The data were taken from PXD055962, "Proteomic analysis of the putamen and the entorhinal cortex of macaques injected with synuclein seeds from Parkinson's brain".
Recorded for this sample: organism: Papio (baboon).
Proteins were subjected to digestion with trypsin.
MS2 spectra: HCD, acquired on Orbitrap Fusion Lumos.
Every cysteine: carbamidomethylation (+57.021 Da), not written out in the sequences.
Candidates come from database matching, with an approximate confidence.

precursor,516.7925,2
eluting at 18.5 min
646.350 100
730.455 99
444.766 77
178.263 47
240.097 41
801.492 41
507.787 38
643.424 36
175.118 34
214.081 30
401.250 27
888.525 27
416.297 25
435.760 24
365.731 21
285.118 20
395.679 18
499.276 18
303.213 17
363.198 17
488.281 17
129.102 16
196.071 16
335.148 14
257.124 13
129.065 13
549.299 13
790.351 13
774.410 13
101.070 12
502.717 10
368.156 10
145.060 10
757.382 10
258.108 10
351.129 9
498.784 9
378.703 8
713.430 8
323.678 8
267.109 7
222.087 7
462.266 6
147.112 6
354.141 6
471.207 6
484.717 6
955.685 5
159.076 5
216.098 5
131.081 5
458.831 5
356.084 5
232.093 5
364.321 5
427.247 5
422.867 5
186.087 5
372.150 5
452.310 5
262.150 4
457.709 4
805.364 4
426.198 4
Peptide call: GSSASQVLKR
Estimated probability: 0.99
Elemental formula: C42H77N15O15
Calculated mass: 1031.5724 Da
Share of listed intensity explained: 53%
Cleavages seen: 8 of 9
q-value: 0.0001
Measured neutral mass: 1031.570 Da
Annotated peaks: 175.12 (y1) | 303.21 (y2) | 416.30 (y3) | 643.42 (y5) | 730.46 (y6) | 365.73 (y6^2) | 801.49 (y7) | 401.25 (y7^2) | 888.53 (y8) | 444.77 (y8^2) | 488.28 (y9^2) | 145.06 (b2) | 232.09 (b3) | 713.43 (y6-17) | 435.76 (y8-18^2) | 214.08 (b3-18) | 285.12 (b4-18) | 372.15 (b5-18) | 507.79 (p-18^2) | 131.08 (int. SA-28) | 159.08 (int. SA) | 216.10 (int. SQ) | 101.07 (imm(Q))